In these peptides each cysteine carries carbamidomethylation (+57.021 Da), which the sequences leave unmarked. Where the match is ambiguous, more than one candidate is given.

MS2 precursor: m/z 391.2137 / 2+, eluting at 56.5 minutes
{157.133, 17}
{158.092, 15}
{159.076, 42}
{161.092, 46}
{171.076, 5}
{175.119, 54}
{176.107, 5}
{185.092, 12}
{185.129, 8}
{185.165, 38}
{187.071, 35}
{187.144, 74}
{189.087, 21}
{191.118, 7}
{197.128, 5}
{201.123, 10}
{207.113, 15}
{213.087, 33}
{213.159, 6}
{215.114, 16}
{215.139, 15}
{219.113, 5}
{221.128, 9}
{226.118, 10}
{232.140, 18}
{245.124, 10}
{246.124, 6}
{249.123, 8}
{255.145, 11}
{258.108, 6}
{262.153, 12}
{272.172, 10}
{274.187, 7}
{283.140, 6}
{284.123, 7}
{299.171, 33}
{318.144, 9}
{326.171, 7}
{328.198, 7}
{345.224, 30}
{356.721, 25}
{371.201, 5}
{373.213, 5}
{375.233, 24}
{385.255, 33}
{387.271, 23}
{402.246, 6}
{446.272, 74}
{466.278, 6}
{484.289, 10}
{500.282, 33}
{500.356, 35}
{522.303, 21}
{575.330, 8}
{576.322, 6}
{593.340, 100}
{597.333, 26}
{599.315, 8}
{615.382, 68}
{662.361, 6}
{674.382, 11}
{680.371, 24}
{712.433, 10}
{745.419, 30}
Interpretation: TSFTIGR (0.99)
Chemical formula: C34H56N10O11 | Precursor error: -0.2 ppm | Matched intensity: 34% | Protein match: Membrane protein, putative (SPO1404, Q5LTL0) | Organism: Ruegeria pomeroyi | Precursor neutral mass: 780.413 Da
Peak identities:
{157.133, 17} unassigned
{158.092, 15} y1-NH3
{159.076, 42} unassigned
{161.092, 46} a2
{171.076, 5} b2-H2O
{175.119, 54} y1
{176.107, 5} unassigned
{185.092, 12} unassigned
{185.129, 8} unassigned
{185.165, 38} unassigned
{187.071, 35} unassigned
{187.144, 74} unassigned
{189.087, 21} b2
{191.118, 7} unassigned
{197.128, 5} unassigned
{201.123, 10} unassigned
{207.113, 15} unassigned
{213.087, 33} unassigned
{213.159, 6} unassigned
{215.114, 16} y2-NH3
{215.139, 15} unassigned
{219.113, 5} unassigned
{221.128, 9} unassigned
{226.118, 10} unassigned
{232.140, 18} y2
{245.124, 10} unassigned
{246.124, 6} unassigned
{249.123, 8} unassigned
{255.145, 11} unassigned
{258.108, 6} unassigned
{262.153, 12} unassigned
{272.172, 10} unassigned
{274.187, 7} unassigned
{283.140, 6} unassigned
{284.123, 7} unassigned
{299.171, 33} unassigned
{318.144, 9} b3-H2O
{326.171, 7} unassigned
{328.198, 7} y3-NH3
{345.224, 30} y3
{356.721, 25} unassigned
{371.201, 5} unassigned
{373.213, 5} unassigned
{375.233, 24} unassigned
{385.255, 33} unassigned
{387.271, 23} unassigned
{402.246, 6} unassigned
{446.272, 74} y4
{466.278, 6} unassigned
{484.289, 10} unassigned
{500.282, 33} unassigned
{500.356, 35} unassigned
{522.303, 21} unassigned
{575.330, 8} y5-H2O
{576.322, 6} unassigned
{593.340, 100} y5
{597.333, 26} unassigned
{599.315, 8} unassigned
{615.382, 68} unassigned
{662.361, 6} y6-H2O
{674.382, 11} unassigned
{680.371, 24} y6
{712.433, 10} unassigned
{745.419, 30} unassigned

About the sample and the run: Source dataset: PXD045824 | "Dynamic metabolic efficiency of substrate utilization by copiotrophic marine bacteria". Species listed for the study: Alteromonas macleodii and Ruegeria pomeroyi DSS-3. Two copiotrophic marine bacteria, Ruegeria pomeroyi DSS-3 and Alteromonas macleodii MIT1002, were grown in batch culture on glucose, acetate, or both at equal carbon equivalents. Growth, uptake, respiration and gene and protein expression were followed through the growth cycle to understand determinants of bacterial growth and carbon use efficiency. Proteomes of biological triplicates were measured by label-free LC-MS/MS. Proteins were digested with trypsin. Instrument for these spectra: Orbitrap Fusion.